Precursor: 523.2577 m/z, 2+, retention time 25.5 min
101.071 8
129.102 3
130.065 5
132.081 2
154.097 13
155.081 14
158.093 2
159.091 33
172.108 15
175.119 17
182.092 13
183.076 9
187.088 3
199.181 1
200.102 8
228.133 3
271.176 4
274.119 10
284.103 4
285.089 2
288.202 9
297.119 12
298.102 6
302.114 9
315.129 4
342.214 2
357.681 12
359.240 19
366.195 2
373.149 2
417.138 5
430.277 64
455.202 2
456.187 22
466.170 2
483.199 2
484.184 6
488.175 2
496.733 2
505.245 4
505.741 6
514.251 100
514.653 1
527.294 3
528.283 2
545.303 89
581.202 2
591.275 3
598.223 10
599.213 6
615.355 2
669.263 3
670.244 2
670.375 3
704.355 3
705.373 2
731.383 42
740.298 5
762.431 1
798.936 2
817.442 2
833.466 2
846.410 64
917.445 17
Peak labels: 175.119 is y(1) +R, 288.202 is y(2) +L, 359.240 is y(3) +A, 430.277 is y(4) +A, 545.303 is y(5) +D, 731.383 is y(6) +W, 366.195 is y(6)^2, 846.410 is y(7) +D, 917.445 is y(8) +A, 200.102 is b(2) +QA, 315.129 is b(3) +D, 158.093 is y(1)-17, 271.176 is y(2)-17, 342.214 is y(3)-17, 527.294 is y(5)-18, 357.681 is y(6)-17^2, 182.092 is b(2)-18, 183.076 is b(2)-17, 297.119 is b(3)-18, 298.102 is b(3)-17, 483.199 is b(4)-18, 484.184 is b(4)-17, 598.223 is b(5)-18, 599.213 is b(5)-17, 669.263 is b(6)-18, 670.244 is b(6)-17, 740.298 is b(7)-18, 101.071 is a(1), 172.108 is a(2), 514.251 is precursor-18^2, 274.119 is int. DW-28, 302.114 is int. DW, 373.149 is int. ADW, 417.138 is int. DWD, 488.175 is int. ADWD, 159.091 is Imm-W
Candidate: QADWDAALR (confidence 0.99)
Mods: none; Intensity explained: 84%; Backbone bonds with an ion: 8 of 8; From protein: Methylmalonyl-CoA mutase (Amuc_1984, B2UNS9); Residues: 131-139; Taxon: Akkermansia muciniphila; Neutral mass: 1044.501 Da; Residues the ladder does not order: none

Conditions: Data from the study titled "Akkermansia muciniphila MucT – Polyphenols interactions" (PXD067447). The origin of the sample is Akkermansia muciniphila ATCC BAA-835. The sample: strain: MucT (ATCC BAA-835); material: cells; medium: basal medium; treatment: vehicle control; time: 21 h. The protein sample was treated with trypsin for digestion. Fragmentation: HCD; instrument: Orbitrap Exploris 480.